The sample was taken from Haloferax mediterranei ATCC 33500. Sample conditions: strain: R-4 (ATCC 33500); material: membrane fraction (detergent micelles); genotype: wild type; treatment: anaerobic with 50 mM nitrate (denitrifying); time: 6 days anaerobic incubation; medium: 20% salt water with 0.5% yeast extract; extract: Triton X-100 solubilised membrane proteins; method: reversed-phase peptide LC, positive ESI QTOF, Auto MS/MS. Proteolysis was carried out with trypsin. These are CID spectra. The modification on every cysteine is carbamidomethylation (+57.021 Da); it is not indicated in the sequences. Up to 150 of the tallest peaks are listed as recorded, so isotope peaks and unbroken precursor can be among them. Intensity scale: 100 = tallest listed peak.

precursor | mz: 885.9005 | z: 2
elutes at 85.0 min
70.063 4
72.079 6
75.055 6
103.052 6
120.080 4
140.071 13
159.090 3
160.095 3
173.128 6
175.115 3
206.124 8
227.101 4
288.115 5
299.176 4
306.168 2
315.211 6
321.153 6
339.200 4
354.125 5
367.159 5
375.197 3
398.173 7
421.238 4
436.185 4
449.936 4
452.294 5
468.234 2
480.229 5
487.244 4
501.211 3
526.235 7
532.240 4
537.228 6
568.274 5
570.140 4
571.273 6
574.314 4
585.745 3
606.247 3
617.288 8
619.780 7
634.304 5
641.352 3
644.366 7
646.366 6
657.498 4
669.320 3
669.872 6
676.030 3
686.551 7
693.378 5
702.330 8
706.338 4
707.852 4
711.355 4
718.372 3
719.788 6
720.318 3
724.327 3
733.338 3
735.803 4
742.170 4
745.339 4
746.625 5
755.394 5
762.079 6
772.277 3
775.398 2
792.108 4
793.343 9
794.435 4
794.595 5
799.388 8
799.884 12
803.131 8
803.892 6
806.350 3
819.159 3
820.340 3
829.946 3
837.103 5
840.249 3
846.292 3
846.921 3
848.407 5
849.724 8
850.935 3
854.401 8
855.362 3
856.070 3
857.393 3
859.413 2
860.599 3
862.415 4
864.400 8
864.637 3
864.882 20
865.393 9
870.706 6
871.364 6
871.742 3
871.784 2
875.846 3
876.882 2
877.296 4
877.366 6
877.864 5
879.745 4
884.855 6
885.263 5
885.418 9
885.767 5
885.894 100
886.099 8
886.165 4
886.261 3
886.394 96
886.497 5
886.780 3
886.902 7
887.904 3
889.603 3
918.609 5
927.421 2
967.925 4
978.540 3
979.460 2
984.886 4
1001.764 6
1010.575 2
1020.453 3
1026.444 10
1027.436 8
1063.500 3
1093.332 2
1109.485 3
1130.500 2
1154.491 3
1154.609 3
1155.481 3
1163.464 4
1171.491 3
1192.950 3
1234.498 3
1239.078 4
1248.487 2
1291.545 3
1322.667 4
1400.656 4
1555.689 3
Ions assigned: no assignments
Best hit: not identified
Measured neutral mass: 1769.786 Da